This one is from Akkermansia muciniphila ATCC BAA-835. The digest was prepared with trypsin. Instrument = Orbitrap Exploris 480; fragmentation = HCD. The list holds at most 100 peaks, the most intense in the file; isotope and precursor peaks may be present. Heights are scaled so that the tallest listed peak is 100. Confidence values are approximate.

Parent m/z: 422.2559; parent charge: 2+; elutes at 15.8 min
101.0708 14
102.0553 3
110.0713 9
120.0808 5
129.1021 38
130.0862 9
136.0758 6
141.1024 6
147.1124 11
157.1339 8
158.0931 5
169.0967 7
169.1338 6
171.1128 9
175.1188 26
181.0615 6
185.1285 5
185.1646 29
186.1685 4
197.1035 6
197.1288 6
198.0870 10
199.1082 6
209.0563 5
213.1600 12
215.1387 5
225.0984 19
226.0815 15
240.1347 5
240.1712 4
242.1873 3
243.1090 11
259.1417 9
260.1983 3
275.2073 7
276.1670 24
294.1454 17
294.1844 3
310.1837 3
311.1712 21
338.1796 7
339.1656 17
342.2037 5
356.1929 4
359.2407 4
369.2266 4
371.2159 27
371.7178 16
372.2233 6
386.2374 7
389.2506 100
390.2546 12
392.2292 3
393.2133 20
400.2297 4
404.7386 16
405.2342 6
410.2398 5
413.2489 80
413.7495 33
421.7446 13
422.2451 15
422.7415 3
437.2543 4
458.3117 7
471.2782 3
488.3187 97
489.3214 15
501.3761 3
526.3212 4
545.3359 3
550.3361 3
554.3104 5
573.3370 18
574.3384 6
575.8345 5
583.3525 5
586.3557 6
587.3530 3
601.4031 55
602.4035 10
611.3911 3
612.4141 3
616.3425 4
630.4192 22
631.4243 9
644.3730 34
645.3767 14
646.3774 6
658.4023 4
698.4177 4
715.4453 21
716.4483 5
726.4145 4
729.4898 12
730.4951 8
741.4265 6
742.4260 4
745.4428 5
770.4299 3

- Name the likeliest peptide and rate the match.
  1. QNIVLTR	99%

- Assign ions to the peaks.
  a1 at 101.07; y1-NH3 at 158.09; y1 at 175.12; int LT-H2O at 197.13; int LT at 215.14; b2-H2O at 225.10; b2-NH3 at 226.08; b2 at 243.11; y2-NH3 at 259.14; y2 at 276.17; b3-H2O at 338.18; b3-NH3 at 339.17; b3 at 356.19; y3 at 389.25; y3 isotope at 390.25; precursor-H2O++ at 413.25; precursor-H2O++ isotope at 413.75; b4-H2O at 437.25; y4 at 488.32; y4 isotope at 489.32; b5-H2O at 550.34; y5 at 601.40; y5 isotope at 602.40; y6-NH3 at 698.42; y6 at 715.45; y6 isotope at 716.45
Probable co-eluting peptide: IVELLKK (2+), giving y1 at 147.11; b2 at 213.16; y2 at 275.21; b3 at 342.20; y4 at 501.38; y5 at 630.42; y6 at 729.49